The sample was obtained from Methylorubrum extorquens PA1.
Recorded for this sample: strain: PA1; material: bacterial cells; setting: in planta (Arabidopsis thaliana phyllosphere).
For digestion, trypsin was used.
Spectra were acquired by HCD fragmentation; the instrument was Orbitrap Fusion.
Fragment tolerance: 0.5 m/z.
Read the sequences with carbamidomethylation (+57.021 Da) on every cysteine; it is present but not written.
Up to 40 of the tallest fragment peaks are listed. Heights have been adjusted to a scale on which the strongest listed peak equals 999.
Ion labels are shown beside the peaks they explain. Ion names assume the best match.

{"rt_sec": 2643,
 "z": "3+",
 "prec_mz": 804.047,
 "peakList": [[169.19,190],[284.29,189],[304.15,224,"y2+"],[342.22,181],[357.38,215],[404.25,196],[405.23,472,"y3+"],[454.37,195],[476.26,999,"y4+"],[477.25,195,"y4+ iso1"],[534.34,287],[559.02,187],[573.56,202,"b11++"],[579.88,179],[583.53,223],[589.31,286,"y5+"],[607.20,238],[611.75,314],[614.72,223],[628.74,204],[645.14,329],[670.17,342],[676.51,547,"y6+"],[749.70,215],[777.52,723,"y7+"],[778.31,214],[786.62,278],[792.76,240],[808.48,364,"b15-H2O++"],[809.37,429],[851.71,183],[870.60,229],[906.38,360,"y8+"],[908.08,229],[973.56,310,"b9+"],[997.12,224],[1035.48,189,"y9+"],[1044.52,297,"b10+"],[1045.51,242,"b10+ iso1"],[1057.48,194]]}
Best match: SDVVARDTEATETEETSLATER
Est. probability: 99%
Competing matches: -
Elemental formula: C96H160N28O44
Intensity explained: 47%
Bonds covered: 11 of 21
Protein: Polyphosphate kinase (ppk, A0A1S1P539)
Observed mass: 2409.119 Da
Cleavage: one end was not made by the enzyme